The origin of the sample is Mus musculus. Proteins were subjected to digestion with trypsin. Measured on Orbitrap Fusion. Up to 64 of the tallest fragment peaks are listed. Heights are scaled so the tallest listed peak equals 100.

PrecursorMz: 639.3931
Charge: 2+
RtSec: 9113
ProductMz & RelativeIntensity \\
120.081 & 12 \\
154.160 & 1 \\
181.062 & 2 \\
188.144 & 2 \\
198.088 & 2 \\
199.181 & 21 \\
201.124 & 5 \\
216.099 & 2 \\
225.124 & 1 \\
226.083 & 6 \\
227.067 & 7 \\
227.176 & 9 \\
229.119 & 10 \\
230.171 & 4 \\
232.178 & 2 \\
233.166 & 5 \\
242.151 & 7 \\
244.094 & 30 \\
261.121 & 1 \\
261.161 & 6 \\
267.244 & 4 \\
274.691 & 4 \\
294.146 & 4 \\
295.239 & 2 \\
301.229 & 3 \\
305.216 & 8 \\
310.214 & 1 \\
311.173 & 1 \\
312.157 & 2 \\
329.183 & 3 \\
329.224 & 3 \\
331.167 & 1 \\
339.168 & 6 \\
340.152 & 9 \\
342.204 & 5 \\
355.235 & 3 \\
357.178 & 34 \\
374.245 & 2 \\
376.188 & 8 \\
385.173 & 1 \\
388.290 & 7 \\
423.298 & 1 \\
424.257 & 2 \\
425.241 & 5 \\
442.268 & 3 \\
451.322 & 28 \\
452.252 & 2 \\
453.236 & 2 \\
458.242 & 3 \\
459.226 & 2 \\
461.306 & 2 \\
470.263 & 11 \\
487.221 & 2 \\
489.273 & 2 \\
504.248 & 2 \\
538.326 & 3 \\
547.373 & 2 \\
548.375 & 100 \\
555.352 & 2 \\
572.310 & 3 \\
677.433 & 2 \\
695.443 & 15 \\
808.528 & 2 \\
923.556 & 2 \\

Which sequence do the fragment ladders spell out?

Charge 2+ and m/z 639.3931 put the neutral mass of the precursor at 1276.772 Da.

Start at 19.018 (water plus a proton) and follow the y series from the C-terminus:
y1 451.322: +432.304 = K(+304.21)
y2 548.375: +97.053 = P
y3 695.443: +147.068 = F
y4 808.528: +113.085 = L/I
y5 923.556: +115.028 = D
Gap between the last y ion and the whole peptide (MH+): 354.22 = a stretch that the mass alone does not identify

Reading the b ions from the N-terminus, with a proton (1.007) as the start:
b2 227.176: +226.169 = maybe L/I + L/I
b3 355.235: +128.059 = Q
b4 470.263: +115.028 = D

These singly charged ions give only part of the sequence: [gap 226.169]QDLFPK(tmtpro). L = Leu or Ile.

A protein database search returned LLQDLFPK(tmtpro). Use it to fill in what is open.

226.169 = LL (calculated 226.168)
The peptide's calculated mass is 1276.772 Da.

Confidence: high
Marked peaks: y_1+ (451.322); y_2+ (548.375); y_3+ (695.443); y_4+ (808.528); y_5+ (923.556); b_2+ (227.176); b_3+ (355.235); b_4+ (470.263); y_3-H2O+ (677.433); b_4-H2O+ (452.252); b_4-NH3+ (453.236); a_2+ (199.181); a_4+ (442.268); int DL-CO (201.124); int QD-CO (216.099); int DL (229.119); int LF-CO (233.166); int LQ (242.151); int QD (244.094); int LF (261.161); int LQD (357.178); int DLF (376.188); int QDLF (504.248); imm. F (120.081); cleaved tag (305.216)